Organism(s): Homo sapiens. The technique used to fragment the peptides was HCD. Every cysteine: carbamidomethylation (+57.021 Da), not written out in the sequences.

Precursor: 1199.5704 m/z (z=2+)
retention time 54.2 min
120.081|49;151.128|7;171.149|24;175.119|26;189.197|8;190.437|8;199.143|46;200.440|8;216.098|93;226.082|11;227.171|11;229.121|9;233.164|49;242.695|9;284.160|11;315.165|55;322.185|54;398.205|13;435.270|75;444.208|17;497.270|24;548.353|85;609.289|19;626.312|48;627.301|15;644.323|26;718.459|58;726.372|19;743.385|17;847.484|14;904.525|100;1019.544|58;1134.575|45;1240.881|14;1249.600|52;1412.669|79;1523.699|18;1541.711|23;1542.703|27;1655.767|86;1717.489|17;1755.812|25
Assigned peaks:
- y1, 175.119
- y2, 322.185
- y3, 435.270
- y4, 548.353
- y6, 718.459
- y8, 904.525
- y9, 1019.544
- y10, 1134.575
- y11, 1249.600
- y12, 1412.669
- y13, 1541.711
- y14, 1655.767
- b2, 216.098
- b3, 315.165
- b4, 444.208
- b6, 644.323
- b7, 743.385
- y13-H2O, 1523.699
- b6-H2O, 626.312
- b6-NH3, 627.301
- b7-NH3, 726.372
- imm. F, 120.081
- y13 isotope, 1542.703
Peptide call: TNVESLVNEYDDN[Deamidated]GEGIILFR [firm]
PTMs: deamidation on N13
Elemental formula: C104H160N26O39
Calculated monoisotopic mass: 2397.1336 Da
Cleavages seen: 16 of 20
Protein: Protein disulfide-isomerase A3 (PDIA3, P30101)
Precursor neutral mass: 2397.126 Da